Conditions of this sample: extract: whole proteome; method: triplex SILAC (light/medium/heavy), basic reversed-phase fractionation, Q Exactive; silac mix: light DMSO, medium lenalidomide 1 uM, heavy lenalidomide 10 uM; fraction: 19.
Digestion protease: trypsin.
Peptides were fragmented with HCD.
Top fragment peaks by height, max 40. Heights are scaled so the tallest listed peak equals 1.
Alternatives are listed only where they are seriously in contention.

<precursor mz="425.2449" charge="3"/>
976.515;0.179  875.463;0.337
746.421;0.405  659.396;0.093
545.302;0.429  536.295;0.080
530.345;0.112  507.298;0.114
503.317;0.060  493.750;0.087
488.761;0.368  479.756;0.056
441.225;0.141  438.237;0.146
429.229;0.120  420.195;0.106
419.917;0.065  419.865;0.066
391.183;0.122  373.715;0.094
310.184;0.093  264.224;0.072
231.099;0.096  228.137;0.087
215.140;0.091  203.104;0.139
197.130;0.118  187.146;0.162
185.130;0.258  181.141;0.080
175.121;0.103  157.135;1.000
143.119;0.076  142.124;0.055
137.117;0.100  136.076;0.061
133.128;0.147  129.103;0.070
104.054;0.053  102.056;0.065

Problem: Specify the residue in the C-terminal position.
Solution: Arginine, R.

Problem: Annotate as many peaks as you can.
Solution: y1 (175.121) | y4 (530.345) | y6 (746.421) | y6^2 (373.715) | y7 (875.463) | y7^2 (438.237) | y8 (976.515) | y8^2 (488.761) | y9^2 (545.302) | b2 (185.130) | y7-H2O^2 (429.229) | y8-H2O^2 (479.756) | y9-H2O^2 (536.295) | a2 (157.135) | internal-LT-CO (187.146) | internal-LT-H2O (197.130) | internal-TE-CO (203.104) | internal-LT (215.140) | internal-TE (231.099) | imm. E (102.056)

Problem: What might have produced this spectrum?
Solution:
#1 AILTESENKLR, probability 0.99

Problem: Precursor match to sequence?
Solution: From the calculated m/z, 425.2419, an error of +7.1 ppm follows.

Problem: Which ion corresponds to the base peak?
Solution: The annotation at m/z 157.135 is a2, which stands for the first 2 residues (AI), charge 1+, minus CO.